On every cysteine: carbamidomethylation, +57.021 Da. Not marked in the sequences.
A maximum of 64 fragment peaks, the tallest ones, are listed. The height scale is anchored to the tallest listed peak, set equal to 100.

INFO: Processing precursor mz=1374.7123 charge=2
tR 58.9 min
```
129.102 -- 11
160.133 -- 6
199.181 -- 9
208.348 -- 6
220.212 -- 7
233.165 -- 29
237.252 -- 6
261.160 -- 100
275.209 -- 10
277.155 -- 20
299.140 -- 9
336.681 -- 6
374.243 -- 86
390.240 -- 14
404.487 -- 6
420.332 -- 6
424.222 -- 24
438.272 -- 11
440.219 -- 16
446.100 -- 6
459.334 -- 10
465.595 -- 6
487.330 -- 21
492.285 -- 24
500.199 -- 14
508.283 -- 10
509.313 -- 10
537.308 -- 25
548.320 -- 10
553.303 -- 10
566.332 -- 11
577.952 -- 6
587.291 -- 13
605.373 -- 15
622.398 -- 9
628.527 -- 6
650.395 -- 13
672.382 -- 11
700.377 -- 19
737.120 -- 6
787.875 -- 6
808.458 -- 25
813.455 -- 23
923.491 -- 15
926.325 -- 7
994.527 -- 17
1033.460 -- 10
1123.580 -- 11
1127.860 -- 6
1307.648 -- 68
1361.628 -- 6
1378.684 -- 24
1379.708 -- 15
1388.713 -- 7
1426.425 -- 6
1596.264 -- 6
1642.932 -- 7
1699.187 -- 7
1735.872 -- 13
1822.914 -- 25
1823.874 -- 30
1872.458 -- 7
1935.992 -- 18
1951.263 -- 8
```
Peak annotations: y2 at 275.209, y3 at 438.272, y4 at 566.332, y6 at 808.458, y7 at 923.491, y8 at 994.527, y9 at 1123.580, y11 at 1307.648, y12 at 1378.684, y15 at 1735.872, y16 at 1822.914, y17 at 1935.992, b2 at 261.160, b3 at 374.243, b4 at 487.330, b5 at 650.395, b6 at 813.455, y1-H2O at 129.102, y4-H2O at 548.320, a2 at 233.165, a4 at 459.334, a5 at 622.398, IY internal at 277.155, LIY internal at 390.240, IYY internal at 440.219, PSEAD internal at 500.199, FLIY internal at 537.308, LIYY internal at 553.303
Likeliest peptide: LFLIYYISTQQAPSEADLEQYKK (firm, 99%)
Elemental formula: C128H194N28O39
Theoretical neutral mass: 2747.4058 Da
Source protein: Sec1 family domain-containing protein 1 (SCFD1, Q8WVM8)
Order taken from the database: L1-F2, T9-Q11, P13-S14, L18-E19

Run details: The sample analysed here came from Homo sapiens. Sample conditions: clinical group: histologically normal; time: fetal; material: heart; extract: basic reversed-phase peptide fractionation; method: basic reversed-phase fractionation, LTQ Orbitrap Elite; fraction: 01. The proteins were cleaved with trypsin. Fragmentation type: HCD.